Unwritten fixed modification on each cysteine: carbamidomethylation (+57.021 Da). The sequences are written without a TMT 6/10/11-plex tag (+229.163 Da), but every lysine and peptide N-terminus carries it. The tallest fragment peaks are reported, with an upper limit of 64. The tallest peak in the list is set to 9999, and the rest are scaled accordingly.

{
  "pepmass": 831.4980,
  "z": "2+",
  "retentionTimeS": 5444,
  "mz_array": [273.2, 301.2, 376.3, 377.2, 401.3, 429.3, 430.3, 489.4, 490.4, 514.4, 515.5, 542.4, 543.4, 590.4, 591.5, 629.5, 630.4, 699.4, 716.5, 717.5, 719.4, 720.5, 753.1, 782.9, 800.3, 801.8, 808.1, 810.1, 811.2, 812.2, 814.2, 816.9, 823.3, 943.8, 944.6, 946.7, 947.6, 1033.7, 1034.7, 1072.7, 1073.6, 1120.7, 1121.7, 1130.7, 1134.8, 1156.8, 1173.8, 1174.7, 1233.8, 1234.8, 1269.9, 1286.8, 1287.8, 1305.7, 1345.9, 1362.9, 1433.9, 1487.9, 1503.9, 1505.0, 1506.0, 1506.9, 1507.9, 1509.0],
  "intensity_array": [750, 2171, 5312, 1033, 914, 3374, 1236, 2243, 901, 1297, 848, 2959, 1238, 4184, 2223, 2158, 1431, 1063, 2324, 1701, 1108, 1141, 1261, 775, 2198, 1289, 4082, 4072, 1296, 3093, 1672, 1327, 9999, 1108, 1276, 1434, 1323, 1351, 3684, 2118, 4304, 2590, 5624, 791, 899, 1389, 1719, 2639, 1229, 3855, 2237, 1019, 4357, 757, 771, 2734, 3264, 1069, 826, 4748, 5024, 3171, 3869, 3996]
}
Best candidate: AQLSSLNETIK
How sure: almost certain, 99%
Close rivals: -
PTMs: only the fixed ones | Formula: C67[13C]8H130N16[15N]2O23 | Calculated mass: 1660.9765 Da | Matched intensity: 32% | Backbone bonds with an ion: 9 of 10 | Source protein: Spatacsin (SPG11, Q96JI7) | Location: 340-350 | Order taken from the database: L6-N7
Explained peaks:
- y1, 376.3
- y3, 590.4
- b2, 429.3
- b3, 542.4
- y8, 1120.7
- b5, 716.5
- y2, 489.4
- b10-NH3, 1269.9
- b1, 301.2
- b4, 629.5
- b8, 1072.7
- b9, 1173.8
- y6, 946.7
- y7, 1033.7
- a3, 514.4
- b3 isotope, 543.4
- b2 isotope, 430.3
- y9, 1233.8
- y4, 719.4
- b5-NH3, 699.4
- y1 isotope, 377.2
- b10, 1286.8
- a2, 401.3
- y2 isotope, 490.4
- a1, 273.2

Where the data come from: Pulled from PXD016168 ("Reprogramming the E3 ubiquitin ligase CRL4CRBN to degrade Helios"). The sample derives from Homo sapiens. Recorded for this sample: run type: fraction series; strain: Jurkat; material: cells; health: T-cell acute lymphoblastic leukemia cell line; time: 4 hours; tmt channels: vehicle (DMSO) x3, ALV1 1 µM, ALV2 1 µM; fraction: 17. The protease used was trypsin. The fragmentation method was CID, and the measurements were made on Orbitrap Fusion Lumos. Fragments were measured at unit resolution, so match them within 0.5 m/z.